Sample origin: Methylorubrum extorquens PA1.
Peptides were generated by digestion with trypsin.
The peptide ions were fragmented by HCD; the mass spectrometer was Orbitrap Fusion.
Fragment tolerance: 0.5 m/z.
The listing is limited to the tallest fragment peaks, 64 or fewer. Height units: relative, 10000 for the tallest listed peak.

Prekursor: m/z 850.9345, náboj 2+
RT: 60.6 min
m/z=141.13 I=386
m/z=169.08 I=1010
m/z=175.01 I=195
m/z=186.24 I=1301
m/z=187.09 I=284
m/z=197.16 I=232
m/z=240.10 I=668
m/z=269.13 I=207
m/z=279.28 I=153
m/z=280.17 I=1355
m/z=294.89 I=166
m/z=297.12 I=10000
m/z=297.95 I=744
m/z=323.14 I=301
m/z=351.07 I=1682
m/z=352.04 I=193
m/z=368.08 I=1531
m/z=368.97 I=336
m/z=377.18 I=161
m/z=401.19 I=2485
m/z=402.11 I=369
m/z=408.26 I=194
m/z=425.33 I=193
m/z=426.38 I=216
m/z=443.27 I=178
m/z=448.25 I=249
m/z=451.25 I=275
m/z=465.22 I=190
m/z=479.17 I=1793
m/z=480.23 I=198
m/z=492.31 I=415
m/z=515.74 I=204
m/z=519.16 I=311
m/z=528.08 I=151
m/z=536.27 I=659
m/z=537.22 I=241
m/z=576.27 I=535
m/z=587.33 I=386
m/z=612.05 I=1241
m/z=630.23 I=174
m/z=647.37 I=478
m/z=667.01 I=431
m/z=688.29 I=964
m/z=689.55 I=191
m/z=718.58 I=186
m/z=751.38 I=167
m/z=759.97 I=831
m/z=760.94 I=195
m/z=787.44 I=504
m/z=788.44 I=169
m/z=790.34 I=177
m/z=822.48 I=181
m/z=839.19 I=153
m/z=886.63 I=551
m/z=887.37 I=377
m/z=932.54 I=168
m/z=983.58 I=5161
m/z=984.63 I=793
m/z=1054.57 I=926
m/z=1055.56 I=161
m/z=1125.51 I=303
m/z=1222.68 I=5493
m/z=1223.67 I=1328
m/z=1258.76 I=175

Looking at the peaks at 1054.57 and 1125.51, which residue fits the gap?
The gap comes to 70.94. The residue that fits is alanine (A), residue mass 71.04.

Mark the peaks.
- 576.27: y5
- 647.37: y6
- 1222.68: y11
- 612.05: y11^2
- 479.17: b4
- 983.58: b8
- 492.31: b8^2
- 1054.57: b9
- 1125.51: b10
- 401.19: y3-17
- 351.07: y7-18^2
- 451.25: a4
- 402.11: y3-17 M+1
- 480.23: b4 M+1
- 984.63: b8 M+1
- 1055.56: b9 M+1
- 1223.67: y11 M+1

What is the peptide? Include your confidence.
1. (carb)-RAHAVFEEAAGTRSR	fairly high

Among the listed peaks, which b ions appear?
b4, b8, b9 and b10.